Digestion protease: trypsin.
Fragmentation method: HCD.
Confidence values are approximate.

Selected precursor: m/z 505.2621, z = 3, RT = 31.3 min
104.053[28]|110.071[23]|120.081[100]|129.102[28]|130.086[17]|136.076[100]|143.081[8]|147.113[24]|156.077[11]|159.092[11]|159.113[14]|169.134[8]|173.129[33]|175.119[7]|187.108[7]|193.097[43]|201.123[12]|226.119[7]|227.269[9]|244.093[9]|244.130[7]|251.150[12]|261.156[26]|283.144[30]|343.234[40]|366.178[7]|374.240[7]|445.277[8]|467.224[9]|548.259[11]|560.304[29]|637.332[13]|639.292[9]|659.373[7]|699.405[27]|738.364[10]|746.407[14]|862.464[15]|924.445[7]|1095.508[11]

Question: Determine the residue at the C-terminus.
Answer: K = lysine.

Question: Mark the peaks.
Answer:
147.113 y1
261.156 y2
374.240 y3
445.277 y4
560.304 y5
659.373 y6
746.407 y7
251.150 b2
366.178 b3
467.224 b4
637.332 b6
129.102 y1-H2O
130.086 y1-NH3
244.130 y2-NH3
104.053 imm M
110.071 imm H

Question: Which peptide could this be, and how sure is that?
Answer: LHDTLGMSVDAINK 99%

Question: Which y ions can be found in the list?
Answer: y1, y2, y3, y4, y5, y6 and y7.